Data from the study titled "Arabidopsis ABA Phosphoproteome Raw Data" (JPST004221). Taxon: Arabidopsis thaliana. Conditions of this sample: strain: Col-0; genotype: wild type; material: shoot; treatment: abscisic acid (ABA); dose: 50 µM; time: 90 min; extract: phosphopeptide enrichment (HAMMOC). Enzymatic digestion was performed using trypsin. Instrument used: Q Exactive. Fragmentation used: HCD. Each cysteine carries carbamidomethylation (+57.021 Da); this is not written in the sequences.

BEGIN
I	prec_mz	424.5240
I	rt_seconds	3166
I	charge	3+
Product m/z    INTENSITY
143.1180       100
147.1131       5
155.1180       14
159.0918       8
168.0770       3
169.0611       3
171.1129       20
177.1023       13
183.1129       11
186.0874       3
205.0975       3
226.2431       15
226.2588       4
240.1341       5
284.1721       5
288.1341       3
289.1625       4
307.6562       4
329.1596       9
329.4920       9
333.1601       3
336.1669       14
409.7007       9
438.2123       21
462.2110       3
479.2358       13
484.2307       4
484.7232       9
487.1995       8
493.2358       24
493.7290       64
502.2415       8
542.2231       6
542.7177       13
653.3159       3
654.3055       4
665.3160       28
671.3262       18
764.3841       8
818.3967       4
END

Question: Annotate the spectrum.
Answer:
147.1131	y(1)
284.1721	y(2)
487.1995	y(8)^2
171.1129	b(2)
307.6562	y(5)-98^2
671.3262	y(6)-98
336.1669	y(6)-98^2
818.3967	y(7)-98
409.7007	y(7)-98^2
438.2123	y(8)-98^2
502.2415	y(9)-98^2
542.2231	y(9)-18^2
542.7177	y(9)-17^2
143.1180	a(2)
177.1023	internal GF-28
186.0874	internal QG
205.0975	internal GF

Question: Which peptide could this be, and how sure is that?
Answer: GIQGFGS(ph)FNHK
Confidence: very strong, 99%
Next best: none in contention